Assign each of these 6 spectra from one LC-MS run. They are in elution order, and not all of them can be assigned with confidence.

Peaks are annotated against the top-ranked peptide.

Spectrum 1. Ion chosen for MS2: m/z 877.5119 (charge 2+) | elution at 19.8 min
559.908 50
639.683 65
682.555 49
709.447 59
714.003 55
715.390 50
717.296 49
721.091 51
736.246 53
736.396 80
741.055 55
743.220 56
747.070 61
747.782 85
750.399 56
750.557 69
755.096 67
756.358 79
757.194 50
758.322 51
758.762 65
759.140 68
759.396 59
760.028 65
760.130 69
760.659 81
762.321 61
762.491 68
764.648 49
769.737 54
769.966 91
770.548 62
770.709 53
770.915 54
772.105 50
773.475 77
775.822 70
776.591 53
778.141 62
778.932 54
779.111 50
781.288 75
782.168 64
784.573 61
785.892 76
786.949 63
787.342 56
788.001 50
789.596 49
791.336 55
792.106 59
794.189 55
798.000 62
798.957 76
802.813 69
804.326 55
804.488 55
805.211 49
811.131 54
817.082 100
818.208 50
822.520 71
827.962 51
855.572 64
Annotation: none
First choice: none found

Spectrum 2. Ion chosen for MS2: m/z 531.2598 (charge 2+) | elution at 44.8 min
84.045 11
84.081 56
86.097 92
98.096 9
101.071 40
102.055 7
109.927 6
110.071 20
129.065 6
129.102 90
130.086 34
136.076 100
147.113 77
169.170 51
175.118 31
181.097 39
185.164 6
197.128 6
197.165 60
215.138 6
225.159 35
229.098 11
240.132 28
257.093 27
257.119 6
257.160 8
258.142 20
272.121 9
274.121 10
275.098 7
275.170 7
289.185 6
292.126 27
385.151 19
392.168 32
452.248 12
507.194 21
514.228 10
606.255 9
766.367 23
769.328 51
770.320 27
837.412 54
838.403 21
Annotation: none
First choice: none found

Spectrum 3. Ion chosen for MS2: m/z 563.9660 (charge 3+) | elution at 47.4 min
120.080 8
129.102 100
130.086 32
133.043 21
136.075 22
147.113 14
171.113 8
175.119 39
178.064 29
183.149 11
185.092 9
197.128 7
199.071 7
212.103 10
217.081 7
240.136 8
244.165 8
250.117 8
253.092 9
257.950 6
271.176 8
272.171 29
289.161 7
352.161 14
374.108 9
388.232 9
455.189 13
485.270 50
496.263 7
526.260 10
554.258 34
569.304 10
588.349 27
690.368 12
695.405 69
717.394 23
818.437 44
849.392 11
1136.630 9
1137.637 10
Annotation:
147.11,y1+
244.17,y2+
485.27,y5+
695.41,y7+
1136.63,y11+
455.19,b4+
554.26,b5+
129.10,y1-H2O+
130.09,y1-NH3+
185.09,b2-H2O+
526.26,a5+
352.16,int. DHV
1137.64,y11+ iso1
First choice: TTDHVPSEKPLPSGPK
Chance of being right: 90%
Not ruled out: none
From protein: TBC domain-containing protein kinase-like protein (Tbck, Q8BM85)
Taxon: Mus musculus
Order not fixed by the main ion series: T1-H4, P6-K9, P10-L11, P12-G14

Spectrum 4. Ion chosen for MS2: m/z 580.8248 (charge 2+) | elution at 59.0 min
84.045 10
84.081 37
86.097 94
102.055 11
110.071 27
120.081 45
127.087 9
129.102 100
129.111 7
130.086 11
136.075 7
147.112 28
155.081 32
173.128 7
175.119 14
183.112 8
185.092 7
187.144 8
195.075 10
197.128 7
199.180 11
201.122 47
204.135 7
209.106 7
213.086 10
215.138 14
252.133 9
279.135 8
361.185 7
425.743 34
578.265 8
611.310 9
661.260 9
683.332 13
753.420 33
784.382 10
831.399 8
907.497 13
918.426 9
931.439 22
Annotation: none
First choice: unknown

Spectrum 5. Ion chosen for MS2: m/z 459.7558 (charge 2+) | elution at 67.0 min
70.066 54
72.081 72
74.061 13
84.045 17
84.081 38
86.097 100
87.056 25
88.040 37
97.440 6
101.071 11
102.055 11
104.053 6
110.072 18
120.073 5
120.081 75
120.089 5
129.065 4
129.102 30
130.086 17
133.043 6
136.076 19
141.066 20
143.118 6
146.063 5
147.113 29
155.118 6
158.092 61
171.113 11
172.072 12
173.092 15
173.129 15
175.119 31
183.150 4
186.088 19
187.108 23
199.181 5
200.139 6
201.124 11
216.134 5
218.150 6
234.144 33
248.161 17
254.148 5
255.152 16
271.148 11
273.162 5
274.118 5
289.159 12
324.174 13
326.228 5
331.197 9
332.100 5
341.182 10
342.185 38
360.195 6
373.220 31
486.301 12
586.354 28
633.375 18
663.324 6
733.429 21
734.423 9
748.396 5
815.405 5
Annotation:
147.11,y1+
248.16,y2+
586.35,y6+
733.43,y7+
186.09,b2+
129.10,y1-H2O+
130.09,y1-NH3+
87.06,a1+
158.09,a2+
70.07,Imm-P
74.06,Imm-T
84.08,Imm-K-NH3
86.10,Imm-L/I
120.08,Imm-F
First choice: NAFGAPLTK
Chance of being right: 45%
Not ruled out: other (55%)

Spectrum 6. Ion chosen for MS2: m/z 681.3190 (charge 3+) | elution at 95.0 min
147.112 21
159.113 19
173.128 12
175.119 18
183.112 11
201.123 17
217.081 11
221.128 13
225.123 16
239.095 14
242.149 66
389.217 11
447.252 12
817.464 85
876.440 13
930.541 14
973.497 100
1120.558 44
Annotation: none
First choice: none found

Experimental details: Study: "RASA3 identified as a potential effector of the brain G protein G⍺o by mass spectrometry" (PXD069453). Sample from Mus musculus. The sample: material: whole brain lysate immunoprecipitate; treatment: control IgG IP; extract: gel plug in-gel tryptic digest. For digestion, trypsin was used. Mass spectrometer used: Q Exactive Plus.